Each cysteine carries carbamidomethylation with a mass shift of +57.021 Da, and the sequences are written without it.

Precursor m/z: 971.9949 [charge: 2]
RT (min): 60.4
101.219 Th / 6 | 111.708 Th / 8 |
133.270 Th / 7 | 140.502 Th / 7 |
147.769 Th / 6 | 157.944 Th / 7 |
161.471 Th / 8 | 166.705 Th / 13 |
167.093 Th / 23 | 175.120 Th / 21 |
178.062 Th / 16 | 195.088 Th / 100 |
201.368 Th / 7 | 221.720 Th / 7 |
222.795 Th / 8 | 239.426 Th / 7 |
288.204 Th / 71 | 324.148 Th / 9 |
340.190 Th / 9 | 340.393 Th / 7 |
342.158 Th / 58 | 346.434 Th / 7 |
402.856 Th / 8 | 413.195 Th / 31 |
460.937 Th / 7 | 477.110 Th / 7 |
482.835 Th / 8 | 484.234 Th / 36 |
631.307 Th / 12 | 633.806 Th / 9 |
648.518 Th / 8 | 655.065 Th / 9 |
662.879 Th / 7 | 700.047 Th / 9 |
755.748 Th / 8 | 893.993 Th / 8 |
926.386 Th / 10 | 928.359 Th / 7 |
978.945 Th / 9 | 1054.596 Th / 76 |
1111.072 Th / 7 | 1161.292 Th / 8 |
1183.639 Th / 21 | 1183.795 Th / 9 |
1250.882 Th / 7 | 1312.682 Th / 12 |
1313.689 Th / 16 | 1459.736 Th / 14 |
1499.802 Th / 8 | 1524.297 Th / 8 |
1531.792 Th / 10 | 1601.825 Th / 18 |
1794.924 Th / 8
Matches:
1. GHFAAFEEPELLAQDIR | firm, 99%
PTMs: none
Monoisotopic mass: 1941.9585 Da
Precursor mass error: +8.6 ppm
Share of listed intensity explained: 62%
Precursor neutral mass: 1941.975 Da
Order not shown by the fragments: G1-H2, P9-D15
Matched peaks:
101.219 Th / 6 <unassigned> | 111.708 Th / 8 <unassigned> |
133.270 Th / 7 <unassigned> | 140.502 Th / 7 <unassigned> |
147.769 Th / 6 <unassigned> | 157.944 Th / 7 <unassigned> |
161.471 Th / 8 <unassigned> | 166.705 Th / 13 <unassigned> |
167.093 Th / 23 <a(2)> | 175.120 Th / 21 <y(1)> |
178.062 Th / 16 <unassigned> | 195.088 Th / 100 <b(2)> |
201.368 Th / 7 <unassigned> | 221.720 Th / 7 <unassigned> |
222.795 Th / 8 <unassigned> | 239.426 Th / 7 <unassigned> |
288.204 Th / 71 <y(2)> | 324.148 Th / 9 <b(3)-H2O> |
340.190 Th / 9 <int(PEL)> | 340.393 Th / 7 <unassigned> |
342.158 Th / 58 <b(3)> | 346.434 Th / 7 <unassigned> |
402.856 Th / 8 <unassigned> | 413.195 Th / 31 <b(4)> |
460.937 Th / 7 <unassigned> | 477.110 Th / 7 <unassigned> |
482.835 Th / 8 <unassigned> | 484.234 Th / 36 <b(5)> |
631.307 Th / 12 <b(6)> | 633.806 Th / 9 <unassigned> |
648.518 Th / 8 <unassigned> | 655.065 Th / 9 <unassigned> |
662.879 Th / 7 <unassigned> | 700.047 Th / 9 <unassigned> |
755.748 Th / 8 <unassigned> | 893.993 Th / 8 <unassigned> |
926.386 Th / 10 <unassigned> | 928.359 Th / 7 <unassigned> |
978.945 Th / 9 <unassigned> | 1054.596 Th / 76 <y(9)> |
1111.072 Th / 7 <unassigned> | 1161.292 Th / 8 <unassigned> |
1183.639 Th / 21 <y(10)> | 1183.795 Th / 9 <unassigned> |
1250.882 Th / 7 <unassigned> | 1312.682 Th / 12 <y(11)> |
1313.689 Th / 16 <y(11) 13C> | 1459.736 Th / 14 <unassigned> |
1499.802 Th / 8 <unassigned> | 1524.297 Th / 8 <unassigned> |
1531.792 Th / 10 <unassigned> | 1601.825 Th / 18 <y(14)> |
1794.924 Th / 8 <unassigned>

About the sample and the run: Taxon: Homo sapiens. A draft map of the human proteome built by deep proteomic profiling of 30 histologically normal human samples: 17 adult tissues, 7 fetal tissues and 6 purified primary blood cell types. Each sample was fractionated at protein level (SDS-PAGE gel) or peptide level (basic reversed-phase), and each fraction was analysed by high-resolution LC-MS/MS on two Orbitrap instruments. The sample: clinical group: histologically normal; time: adult; material: liver; extract: basic reversed-phase peptide fractionation; method: basic reversed-phase fractionation, LTQ Orbitrap Velos; fraction: 03. The spectra were recorded with HCD fragmentation.